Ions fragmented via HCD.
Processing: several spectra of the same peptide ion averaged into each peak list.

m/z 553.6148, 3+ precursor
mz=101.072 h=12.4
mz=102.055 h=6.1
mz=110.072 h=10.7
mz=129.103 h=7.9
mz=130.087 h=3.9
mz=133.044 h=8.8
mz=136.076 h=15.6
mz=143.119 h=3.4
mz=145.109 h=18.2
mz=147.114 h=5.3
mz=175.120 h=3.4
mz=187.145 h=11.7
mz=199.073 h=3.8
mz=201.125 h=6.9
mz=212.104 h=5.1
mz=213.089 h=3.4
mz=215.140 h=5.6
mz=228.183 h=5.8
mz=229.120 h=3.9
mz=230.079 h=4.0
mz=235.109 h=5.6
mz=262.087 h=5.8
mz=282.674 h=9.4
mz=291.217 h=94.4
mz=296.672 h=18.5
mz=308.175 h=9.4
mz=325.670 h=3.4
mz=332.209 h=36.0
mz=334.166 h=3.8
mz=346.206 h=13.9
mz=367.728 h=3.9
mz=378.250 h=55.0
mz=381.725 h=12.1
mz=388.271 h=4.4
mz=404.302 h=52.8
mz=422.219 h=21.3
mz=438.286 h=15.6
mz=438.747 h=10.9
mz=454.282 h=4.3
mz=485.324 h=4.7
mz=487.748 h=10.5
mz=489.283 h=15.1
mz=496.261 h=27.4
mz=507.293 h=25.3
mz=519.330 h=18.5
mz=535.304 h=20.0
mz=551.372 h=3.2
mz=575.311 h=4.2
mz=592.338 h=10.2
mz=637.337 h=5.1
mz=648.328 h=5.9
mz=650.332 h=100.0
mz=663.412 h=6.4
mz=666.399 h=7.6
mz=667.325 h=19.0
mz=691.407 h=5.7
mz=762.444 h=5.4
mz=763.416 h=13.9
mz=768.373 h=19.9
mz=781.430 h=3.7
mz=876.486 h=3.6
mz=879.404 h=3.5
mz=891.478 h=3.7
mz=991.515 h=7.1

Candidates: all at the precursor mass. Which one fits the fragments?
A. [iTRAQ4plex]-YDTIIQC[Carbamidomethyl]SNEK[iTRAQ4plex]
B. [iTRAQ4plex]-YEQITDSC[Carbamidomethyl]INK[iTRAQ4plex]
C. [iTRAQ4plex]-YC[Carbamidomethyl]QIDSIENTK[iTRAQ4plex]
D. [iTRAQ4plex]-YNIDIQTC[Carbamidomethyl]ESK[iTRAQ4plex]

D.

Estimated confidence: almost certain, 99%
Ion assignments: 101.072 -> imm. Q | 102.055 -> imm. E | 133.044 -> imm. C(cam) | 136.076 -> imm. Y | 145.109 -> tag ion | 201.125 -> internal ID-CO | 229.120 -> internal ID | 262.087 -> internal TC[Carbamidomethyl] | 291.217 -> y1 | 308.175 -> b1 | 334.166 -> y4(2+) | 378.250 -> y2 | 422.219 -> b2 | 489.283 -> y3-H2O | 496.261 -> y7-H2O(2+) | 507.293 -> y3 | 535.304 -> b3 | 650.332 -> b4 | 667.325 -> y4 | 763.416 -> b5 | 768.373 -> y5 | 879.404 -> y6-NH3 | 891.478 -> b6 | 991.515 -> y7-H2O